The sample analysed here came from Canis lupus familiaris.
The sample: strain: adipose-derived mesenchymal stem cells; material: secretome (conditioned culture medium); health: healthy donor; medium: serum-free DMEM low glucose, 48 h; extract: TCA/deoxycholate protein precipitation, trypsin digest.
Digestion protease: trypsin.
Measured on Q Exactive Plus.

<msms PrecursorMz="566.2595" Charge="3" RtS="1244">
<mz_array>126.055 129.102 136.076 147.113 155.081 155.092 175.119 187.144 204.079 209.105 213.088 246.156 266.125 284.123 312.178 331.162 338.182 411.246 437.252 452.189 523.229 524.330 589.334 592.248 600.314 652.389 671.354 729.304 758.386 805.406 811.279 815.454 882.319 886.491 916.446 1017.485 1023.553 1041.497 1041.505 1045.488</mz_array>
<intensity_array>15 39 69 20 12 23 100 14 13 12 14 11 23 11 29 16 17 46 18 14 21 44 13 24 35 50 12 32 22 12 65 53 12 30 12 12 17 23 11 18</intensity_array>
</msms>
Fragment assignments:
175.119,y1 +R
312.178,y2 +H
411.246,y3 +V
524.330,y4 +I
652.389,y5 +Q
815.454,y6 +Y
886.491,y7 +A
1023.553,y8 +H
266.125,b2 +HQ
452.189,b4 +AD
523.229,b5 +A
811.279,b7 +C[Trioxidation]H
882.319,b8 +A
209.105,internal HA
136.076,imm Y
Assignment: HQADAC[Trioxidation]HAYQIVHR
Reliability: good
Mods: trioxidation on C6
Elemental formula: C70H105N25O23S
Calculated monoisotopic mass: 1695.7536 Da
Precursor mass error: +1.8 ppm
Cleavages seen: 11 of 13
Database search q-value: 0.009
Source protein: Legumain (LGMN, A0A8C0T170)
Protein positions: 45-58
Precursor neutral mass: 1695.757 Da
Order taken from the database: H1-Q2, A3-D4